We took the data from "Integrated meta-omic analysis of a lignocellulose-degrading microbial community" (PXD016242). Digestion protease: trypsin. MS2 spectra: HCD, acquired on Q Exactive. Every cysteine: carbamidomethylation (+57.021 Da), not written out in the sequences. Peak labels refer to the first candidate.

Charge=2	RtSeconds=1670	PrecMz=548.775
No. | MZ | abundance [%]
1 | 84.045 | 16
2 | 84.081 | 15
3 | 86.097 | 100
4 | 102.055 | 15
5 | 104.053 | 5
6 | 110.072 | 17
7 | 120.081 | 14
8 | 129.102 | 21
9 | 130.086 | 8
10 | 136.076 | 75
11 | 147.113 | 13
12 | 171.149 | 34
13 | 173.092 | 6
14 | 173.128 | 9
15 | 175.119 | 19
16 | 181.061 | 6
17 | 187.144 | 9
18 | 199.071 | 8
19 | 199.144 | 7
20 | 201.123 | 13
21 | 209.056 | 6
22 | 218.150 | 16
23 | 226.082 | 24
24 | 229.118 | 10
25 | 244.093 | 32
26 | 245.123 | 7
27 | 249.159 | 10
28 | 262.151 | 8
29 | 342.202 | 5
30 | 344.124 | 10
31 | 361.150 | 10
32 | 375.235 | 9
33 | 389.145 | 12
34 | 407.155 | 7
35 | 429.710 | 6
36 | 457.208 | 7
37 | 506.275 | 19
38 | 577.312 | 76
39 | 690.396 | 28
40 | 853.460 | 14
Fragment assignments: y1+ at 175.119, y2+ at 262.151, y3+ at 375.235, y4+ at 506.275, y5+ at 577.312, y6+ at 690.396, y7+ at 853.460, b2+ at 244.093, b3+ at 407.155, y2-NH3+ at 245.123, b2-H2O+ at 226.082, b3-H2O+ at 389.145, a1+ at 102.055, internal LS-CO at 173.128, internal LS at 201.123, imm E-H2O at 84.045, imm L/I at 86.097, imm M at 104.053, imm Y at 136.076
Assignment: ENYIAMLSR
Posterior probability: 99%
Formula: C47H77N13O15S